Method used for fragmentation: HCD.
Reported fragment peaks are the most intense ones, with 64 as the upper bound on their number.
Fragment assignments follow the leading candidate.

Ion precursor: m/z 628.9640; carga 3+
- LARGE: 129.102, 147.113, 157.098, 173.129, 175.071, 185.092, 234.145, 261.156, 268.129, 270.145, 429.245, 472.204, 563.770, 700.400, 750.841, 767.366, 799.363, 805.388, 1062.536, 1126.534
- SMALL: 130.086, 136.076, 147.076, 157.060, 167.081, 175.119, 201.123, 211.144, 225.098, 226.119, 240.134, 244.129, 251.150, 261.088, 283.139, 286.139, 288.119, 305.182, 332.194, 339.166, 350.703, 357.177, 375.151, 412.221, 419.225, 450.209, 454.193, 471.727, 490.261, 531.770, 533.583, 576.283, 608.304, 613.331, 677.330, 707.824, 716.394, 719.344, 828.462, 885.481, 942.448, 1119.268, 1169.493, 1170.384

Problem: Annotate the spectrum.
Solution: y1 147.113; y2 261.156; y3 332.194; y4 429.245; y5 576.283; y6 677.330; y6++ 339.166; y7 805.388; y8 942.448; y8++ 471.727; y10 1126.534; y10++ 563.770; y14++ 750.841; y15++ 799.363; b2 175.071; y1-H2O 129.102; y1-NH3 130.086; y2-NH3 244.129; y4-NH3 412.221; y6-CH4SO 613.331; y10-CH4SO 1062.536; y10-CH4SO++ 531.770; y15-CH4SO++ 767.366; b2-H2O 157.060; b3-H2O 270.145; a2 147.076; int. PST-H2O 268.129; int. PAN 283.139; int. PST 286.139; int. TAD 288.119; int. PSTA 357.177; int. STAD 375.151; int. PSHQ 450.209; int. PSTAD 472.204

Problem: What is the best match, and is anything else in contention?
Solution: SSLPSTADPSHQTM(ox)PANK [99%]

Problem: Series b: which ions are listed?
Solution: b2.